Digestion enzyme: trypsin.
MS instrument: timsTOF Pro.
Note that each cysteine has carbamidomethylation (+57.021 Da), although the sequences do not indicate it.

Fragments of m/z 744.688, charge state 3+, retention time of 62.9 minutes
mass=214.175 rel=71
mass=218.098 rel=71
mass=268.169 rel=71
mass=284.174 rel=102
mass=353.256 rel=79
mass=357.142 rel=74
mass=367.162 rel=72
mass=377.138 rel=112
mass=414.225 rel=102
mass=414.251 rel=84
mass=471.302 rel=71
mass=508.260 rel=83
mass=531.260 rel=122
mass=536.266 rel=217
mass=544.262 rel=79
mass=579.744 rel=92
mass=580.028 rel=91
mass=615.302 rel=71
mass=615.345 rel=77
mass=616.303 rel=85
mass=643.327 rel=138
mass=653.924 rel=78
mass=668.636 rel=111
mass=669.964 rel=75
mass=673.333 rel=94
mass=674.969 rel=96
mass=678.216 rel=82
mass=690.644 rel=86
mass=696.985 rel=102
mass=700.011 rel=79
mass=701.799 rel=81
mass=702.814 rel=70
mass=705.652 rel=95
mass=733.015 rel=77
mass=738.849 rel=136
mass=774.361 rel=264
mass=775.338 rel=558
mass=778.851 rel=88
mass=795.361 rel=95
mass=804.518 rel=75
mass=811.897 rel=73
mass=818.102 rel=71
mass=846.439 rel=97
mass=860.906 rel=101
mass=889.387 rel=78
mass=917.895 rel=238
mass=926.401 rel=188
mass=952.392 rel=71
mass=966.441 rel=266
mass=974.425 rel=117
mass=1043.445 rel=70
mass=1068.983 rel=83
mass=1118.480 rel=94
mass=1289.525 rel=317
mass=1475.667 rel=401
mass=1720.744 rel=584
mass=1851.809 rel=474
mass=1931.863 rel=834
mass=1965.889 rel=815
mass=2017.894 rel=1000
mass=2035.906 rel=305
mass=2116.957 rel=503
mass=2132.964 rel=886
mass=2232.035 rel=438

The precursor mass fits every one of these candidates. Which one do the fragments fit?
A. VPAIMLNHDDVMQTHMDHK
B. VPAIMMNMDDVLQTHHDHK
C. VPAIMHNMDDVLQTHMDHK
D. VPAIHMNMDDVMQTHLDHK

Best fit: B
The counts of b and y ions that match are 7 for A, 15 for B, 7 for C and 7 for D.

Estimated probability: 0.99
Peak assignments: b3+ (268.169) | y2+ (284.174) | y8++ (508.260) | y4+ (536.266) | int(PAIMM) (544.262) | y10++ (615.302) | b6+ (643.327) | y6+ (774.361) | y13++ (795.361) | y15-NH3++ (917.895) | y15++ (926.401) | b17-NH3++ (966.441) | y16-NH3++ (974.425) | b10+ (1118.480) | y12+ (1475.667) | y14+ (1720.744) | y15+ (1851.809) | b17-NH3+ (1931.863) | y17-H2O+ (2017.894) | y17+ (2035.906) | y18+ (2132.964) | precursor+ (2232.035)